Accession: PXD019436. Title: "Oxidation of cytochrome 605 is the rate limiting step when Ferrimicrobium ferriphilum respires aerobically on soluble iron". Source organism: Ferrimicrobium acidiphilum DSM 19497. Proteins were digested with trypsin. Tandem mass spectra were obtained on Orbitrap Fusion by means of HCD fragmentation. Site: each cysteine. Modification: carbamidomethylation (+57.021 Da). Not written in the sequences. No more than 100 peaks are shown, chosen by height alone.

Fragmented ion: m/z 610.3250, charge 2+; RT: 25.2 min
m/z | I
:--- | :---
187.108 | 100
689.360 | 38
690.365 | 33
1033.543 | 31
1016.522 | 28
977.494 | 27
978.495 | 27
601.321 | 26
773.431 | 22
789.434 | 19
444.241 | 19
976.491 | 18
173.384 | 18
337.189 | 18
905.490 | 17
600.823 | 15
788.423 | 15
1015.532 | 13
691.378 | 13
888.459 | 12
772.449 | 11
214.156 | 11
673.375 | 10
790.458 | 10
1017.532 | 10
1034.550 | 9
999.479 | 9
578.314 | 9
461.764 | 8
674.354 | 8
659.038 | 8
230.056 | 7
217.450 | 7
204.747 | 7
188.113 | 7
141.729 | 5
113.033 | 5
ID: QALQHLVDQPA
ID confidence: firm, 99%
Could also be: none close
Precursor error: -0.2 ppm | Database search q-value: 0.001 | Observed mass: 1218.635 Da | Termini: one end was not made by the enzyme | Residues the ladder does not order: Q1-H5, P10-A11
Assignments:
y2	187.11
b5	578.31
b6	691.38
b7	790.46
b8	905.49
b9	1033.54
b6-H2O	673.38
b6-NH3	674.35
b6-H2O^2	337.19
b7-H2O	772.45
b7-NH3	773.43
b8-NH3	888.46
b8-H2O^2	444.24
b9-H2O	1015.53
b9-NH3	1016.52
prec-H2O^2	601.32
y2 13C	188.11
b9-NH3 13C	1017.53
b9 13C	1034.55